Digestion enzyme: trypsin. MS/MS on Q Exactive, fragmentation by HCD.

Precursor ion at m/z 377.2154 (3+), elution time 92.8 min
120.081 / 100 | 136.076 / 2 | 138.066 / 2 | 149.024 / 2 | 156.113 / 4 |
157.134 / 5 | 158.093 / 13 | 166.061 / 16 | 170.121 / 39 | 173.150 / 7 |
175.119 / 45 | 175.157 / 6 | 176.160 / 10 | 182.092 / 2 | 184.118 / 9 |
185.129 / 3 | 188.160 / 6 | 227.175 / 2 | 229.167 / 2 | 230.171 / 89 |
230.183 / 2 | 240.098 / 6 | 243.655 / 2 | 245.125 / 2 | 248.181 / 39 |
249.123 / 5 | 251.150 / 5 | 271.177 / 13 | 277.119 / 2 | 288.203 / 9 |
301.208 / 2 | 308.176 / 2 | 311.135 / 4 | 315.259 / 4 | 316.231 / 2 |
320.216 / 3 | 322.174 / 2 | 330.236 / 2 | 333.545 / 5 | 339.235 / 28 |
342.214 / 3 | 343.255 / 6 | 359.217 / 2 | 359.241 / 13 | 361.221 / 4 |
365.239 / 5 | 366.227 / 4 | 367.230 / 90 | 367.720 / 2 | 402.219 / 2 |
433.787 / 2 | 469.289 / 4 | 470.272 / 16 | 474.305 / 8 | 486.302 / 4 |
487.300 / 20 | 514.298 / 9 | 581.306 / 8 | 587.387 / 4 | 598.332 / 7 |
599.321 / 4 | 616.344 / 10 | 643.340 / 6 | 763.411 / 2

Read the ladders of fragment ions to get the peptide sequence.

The uncharged mass of the precursor at m/z 377.2154 (3+) is 1128.624 Da.

Starting from water plus a proton (19.018), the y series reads from the C-terminus:
y1 175.119: +156.101 = R
y2 288.203: +113.084 = L/I
y3 359.241: +71.038 = A
y4 487.300: +128.059 = Q
y5 616.344: +129.044 = E
y6 763.411: +147.067 = F
Last y -> MH+ (whole peptide): 366.22 = H with the terminal +229.16

Take a proton (1.007) as the start and read the b series from the N-terminus:
b1 367.230: +366.223 = H with the terminal +229.16
b2 514.298: +147.068 = F
b3 643.340: +129.042 = E

It matches (+229.16)-HFEQALR, which is 1128.624 Da by calculation. The steps do not tell L from I, so the letters chosen there are not shown by the ladders.

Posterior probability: 0.99
Labelled peaks: immonium F = 120.081; internal AL-CO = 157.134; y1-NH3 = 158.093; y1 = 175.119; b1^2+ = 184.118; internal AL = 185.129; intact tag = 230.171; internal FE-CO = 249.123; y2-NH3 = 271.177; internal FE = 277.119; y2 = 288.203; b3^2+ = 322.174; a1 = 339.235; y3-NH3 = 342.214; y3 = 359.241; b1 = 367.230; y4-H2O = 469.289; y4-NH3 = 470.272; a2 = 486.302; y4 = 487.300; b2 = 514.298; y5-H2O = 598.332; y5-NH3 = 599.321; y5 = 616.344; b3 = 643.340; y6 = 763.411